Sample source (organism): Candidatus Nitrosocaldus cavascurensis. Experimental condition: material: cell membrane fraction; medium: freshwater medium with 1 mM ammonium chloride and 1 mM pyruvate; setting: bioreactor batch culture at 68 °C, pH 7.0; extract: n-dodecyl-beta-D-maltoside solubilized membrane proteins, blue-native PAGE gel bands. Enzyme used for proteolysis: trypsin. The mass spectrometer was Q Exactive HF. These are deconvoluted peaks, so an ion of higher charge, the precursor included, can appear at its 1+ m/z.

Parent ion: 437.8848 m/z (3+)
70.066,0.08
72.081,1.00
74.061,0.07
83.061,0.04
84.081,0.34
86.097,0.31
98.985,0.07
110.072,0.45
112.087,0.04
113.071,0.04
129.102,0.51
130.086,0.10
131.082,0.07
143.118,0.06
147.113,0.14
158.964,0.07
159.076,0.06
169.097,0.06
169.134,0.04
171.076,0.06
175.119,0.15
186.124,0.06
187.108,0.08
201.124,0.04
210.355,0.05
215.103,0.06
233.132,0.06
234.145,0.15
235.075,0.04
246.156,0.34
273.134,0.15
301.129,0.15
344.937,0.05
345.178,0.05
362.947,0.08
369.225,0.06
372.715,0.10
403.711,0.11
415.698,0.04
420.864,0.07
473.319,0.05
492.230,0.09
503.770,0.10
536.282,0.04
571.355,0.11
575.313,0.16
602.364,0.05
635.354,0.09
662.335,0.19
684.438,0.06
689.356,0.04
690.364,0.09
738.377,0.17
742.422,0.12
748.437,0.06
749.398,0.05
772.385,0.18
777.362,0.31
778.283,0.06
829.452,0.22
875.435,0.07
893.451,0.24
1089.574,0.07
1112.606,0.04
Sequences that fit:
- ASM(ox)ISGM(ox)EGLKR - confident
Modified residues: oxidation on M3 and oxidation on M7 | Calculated monoisotopic mass: 1310.6323 Da | Share of listed intensity explained: 25% | Cleavages seen: 8 of 11 | Protein match: Putative ABC transporter permease (NCAV_1229, A0A2K5ARX2) | Position in protein: 151-162 | Organism: Candidatus Nitrosocaldus | Observed mass: 1310.633 Da
Identified fragments: 175.119 = y_1, 473.319 = y_4, 602.364 = y_5, 749.398 = y_6, 403.711 = y_7++, 893.451 = y_8, 503.770 = y_9++, 159.076 = b_2, 742.422 = y_7-CH4SO, 829.452 = y_8-CH4SO, 875.435 = y_8-H2O, 1089.574 = y_10-CH4SO, 131.082 = a_2, 84.081 = imm(K-NH3), 86.097 = imm(L/I), 112.087 = imm(R-NH3)